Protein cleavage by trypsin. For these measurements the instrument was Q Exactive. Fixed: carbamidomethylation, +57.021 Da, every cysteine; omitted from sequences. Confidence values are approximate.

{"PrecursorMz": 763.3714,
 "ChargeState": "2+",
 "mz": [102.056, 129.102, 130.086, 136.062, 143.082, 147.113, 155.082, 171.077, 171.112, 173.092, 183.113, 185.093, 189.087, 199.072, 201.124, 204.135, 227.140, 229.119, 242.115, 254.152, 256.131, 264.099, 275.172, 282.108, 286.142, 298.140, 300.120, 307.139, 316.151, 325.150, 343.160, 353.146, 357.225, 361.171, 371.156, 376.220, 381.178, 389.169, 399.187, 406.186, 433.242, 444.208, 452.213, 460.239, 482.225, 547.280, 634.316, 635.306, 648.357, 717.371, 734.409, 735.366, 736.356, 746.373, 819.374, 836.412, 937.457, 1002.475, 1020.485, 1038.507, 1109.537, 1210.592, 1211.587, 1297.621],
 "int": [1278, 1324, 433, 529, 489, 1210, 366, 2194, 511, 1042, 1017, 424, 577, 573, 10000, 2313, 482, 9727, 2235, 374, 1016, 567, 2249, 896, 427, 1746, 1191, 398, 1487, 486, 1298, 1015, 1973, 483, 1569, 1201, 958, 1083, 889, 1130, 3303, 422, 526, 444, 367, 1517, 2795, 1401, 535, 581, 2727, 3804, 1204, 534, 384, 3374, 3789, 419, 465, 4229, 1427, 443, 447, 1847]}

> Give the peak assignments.
147.11: y1; 204.14: y2; 275.17: y3; 376.22: y4; 433.24: y5; 547.28: y6; 634.32: y7; 735.37: y8; 836.41: y9; 937.46: y10; 1038.51: y11; 1109.54: y12; 1210.59: y13; 1297.62: y14; 229.12: b2; 316.15: b3; 129.10: y1-H2O; 130.09: y1-NH3; 298.14: b3-H2O; 399.19: b4-H2O; 201.12: a2; 155.08: int TA-H2O; 171.08: int ST-H2O; 173.09: int TA; 189.09: int ST; 361.17: int STAT; 389.17: int ESTA; 102.06: imm E; 1211.59: y13 M+1

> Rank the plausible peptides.
1) VESTATTTTSNGTAGK (confident)

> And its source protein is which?
Squalene monooxygenase (NCU08280, Q7S8B3), residues 124 to 139.

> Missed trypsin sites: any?
Missed cleavages: none.

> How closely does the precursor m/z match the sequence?
Error +1.0 ppm vs. calculated m/z 763.3706.

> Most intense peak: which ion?
Ion: a2. m/z: 201.124. Corresponds to the first 2 residues (VE), charge 1+, minus CO.